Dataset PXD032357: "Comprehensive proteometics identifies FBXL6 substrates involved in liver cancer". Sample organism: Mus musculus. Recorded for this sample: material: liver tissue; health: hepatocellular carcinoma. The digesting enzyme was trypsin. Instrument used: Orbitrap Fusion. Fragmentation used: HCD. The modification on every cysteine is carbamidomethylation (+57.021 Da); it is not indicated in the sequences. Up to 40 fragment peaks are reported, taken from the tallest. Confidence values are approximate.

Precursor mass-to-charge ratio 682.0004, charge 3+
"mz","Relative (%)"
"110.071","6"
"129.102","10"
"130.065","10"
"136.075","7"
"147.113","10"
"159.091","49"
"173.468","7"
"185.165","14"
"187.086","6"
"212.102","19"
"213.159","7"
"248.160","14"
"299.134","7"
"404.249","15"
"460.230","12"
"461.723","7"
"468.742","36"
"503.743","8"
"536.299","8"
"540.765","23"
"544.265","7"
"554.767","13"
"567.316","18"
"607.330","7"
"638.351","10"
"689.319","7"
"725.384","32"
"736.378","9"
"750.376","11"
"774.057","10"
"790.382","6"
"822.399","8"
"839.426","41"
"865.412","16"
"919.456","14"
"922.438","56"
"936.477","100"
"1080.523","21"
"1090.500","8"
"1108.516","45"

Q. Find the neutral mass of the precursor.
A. 2042.979 Da, from (m/z − 1.00728) × 3.

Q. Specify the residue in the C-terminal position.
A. Lysine (K)

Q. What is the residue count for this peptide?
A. Length: 18 residues.

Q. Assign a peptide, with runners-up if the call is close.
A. K[+114.0429]GVHAEEGWPNSAYGVTK [0.99]

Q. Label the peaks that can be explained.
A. y1 147.113, y2 248.160, y4 404.249, y5 567.316, y6 638.351, y7 725.384, y8 839.426, y9 936.477, y9^2 468.742, b4 536.299, b5 607.330, b6 736.378, b7 865.412, b8 922.438, b8^2 461.723, b9 1108.516, b9^2 554.767, y1-H2O 129.102, y8-NH3 822.399, y9-NH3 919.456, y9-NH3^2 460.230, b9-H2O 1090.500, a9 1080.523, internal PN 212.102, internal PNS 299.134, H immonium 110.071, Y immonium 136.075, W immonium 159.091

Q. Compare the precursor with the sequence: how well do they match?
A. The calculated value is m/z 682.0009, and the resulting error is -0.8 ppm.